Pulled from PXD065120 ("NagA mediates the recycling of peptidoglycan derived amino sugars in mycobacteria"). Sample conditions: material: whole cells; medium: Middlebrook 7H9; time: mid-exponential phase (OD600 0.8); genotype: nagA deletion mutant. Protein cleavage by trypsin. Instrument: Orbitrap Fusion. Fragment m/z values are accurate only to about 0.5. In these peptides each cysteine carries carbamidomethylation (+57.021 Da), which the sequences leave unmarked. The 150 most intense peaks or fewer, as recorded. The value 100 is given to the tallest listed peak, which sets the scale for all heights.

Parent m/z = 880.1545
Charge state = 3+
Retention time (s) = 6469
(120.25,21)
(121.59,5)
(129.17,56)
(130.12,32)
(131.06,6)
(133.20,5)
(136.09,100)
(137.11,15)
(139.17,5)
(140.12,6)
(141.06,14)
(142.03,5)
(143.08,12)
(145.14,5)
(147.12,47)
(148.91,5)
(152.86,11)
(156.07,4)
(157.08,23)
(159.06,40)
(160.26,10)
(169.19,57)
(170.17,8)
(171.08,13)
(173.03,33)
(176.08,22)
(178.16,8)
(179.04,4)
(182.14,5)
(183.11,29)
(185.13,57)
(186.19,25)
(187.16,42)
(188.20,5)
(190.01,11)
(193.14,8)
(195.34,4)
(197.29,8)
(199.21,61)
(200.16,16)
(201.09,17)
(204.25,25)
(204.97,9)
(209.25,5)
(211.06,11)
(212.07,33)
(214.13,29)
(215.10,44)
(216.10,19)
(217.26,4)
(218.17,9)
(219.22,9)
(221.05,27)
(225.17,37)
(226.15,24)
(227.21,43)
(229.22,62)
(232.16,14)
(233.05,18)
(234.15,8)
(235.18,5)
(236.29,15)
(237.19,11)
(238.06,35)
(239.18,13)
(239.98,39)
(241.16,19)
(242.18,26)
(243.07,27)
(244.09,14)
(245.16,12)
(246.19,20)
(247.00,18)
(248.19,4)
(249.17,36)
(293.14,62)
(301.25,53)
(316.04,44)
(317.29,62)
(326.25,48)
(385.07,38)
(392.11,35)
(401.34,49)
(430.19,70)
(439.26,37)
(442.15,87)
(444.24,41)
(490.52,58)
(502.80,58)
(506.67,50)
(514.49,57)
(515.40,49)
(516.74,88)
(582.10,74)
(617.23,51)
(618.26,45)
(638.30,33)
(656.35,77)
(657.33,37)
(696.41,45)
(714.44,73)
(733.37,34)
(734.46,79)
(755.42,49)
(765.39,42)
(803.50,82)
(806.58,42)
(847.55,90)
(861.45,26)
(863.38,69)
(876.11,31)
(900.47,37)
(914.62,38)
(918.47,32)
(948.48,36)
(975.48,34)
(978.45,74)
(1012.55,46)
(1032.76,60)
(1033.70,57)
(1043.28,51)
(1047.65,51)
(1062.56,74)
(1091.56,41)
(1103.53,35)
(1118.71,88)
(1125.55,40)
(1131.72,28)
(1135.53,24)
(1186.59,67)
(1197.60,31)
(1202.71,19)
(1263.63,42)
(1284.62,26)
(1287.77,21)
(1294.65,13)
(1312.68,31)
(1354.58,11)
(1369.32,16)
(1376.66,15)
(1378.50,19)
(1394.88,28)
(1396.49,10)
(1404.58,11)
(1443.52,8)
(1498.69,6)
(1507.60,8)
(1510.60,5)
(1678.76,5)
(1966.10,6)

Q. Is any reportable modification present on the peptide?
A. Modifications to report: none.

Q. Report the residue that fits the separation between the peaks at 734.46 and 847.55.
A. Delta = 113.09; match: leucine or isoleucine (L/I) (residue mass 113.08).

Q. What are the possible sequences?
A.
* IGHAELLLAGGVLYLADEFPEIGLK, 99%

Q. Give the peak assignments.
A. y1 (147.12) | y3 (317.29) | y4 (430.19) | y6 (656.35) | y7 (803.50) | y9 (1047.65) | y10 (1118.71) | y12 (1394.88) | y13 (1507.60) | y16(2+) (861.45) | y24(2+) (1263.63) | b2 (171.08) | b4(2+) (190.01) | b7 (734.46) | b8 (847.55) | b10 (975.48) | b11 (1032.76) | b12 (1131.72) | y1-18 (129.17) | y2-18 (242.18) | a2 (143.08) | b18(2+) or b9 (918.47) | Imm-F (120.25) | Imm-Y (136.09) | y6 13C (657.33)